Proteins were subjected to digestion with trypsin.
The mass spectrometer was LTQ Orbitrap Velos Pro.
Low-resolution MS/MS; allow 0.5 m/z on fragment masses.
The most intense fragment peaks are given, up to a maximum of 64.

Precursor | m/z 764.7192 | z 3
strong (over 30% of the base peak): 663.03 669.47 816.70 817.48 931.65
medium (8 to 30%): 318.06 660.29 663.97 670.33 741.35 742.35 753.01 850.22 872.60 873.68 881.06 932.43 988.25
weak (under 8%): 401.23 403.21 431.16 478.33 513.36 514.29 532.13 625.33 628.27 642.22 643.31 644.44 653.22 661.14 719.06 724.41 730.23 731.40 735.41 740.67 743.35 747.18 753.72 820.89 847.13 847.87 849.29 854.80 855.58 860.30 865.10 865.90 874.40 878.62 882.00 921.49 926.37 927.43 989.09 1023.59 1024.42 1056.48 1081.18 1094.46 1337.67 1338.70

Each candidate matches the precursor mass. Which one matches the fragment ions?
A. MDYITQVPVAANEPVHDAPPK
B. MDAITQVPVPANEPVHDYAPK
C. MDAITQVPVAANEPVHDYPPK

B, i.e. MDAITQVPVPANEPVHDYAPK. Looking at matched b and y ions, we get 6 for A, 18 for B and 14 for C.

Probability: 0.99
Annotated peaks:
y4+	478.33
y6+	730.23
y8+	926.37
y12+	1337.67
y12++	669.47
y13++	719.06
y15++	816.70
y16++	881.06
y17++	931.65
y18++	988.25
y19++	1023.59
y20++	1081.18
b3+	318.06
b4+	431.16
b5+	532.13
b6+	660.29
b16++	850.22
b6-H2O+	642.22
b7-H2O+	741.35
b6+ isotope	661.14
y8+ isotope	927.43
y12+ isotope	1338.70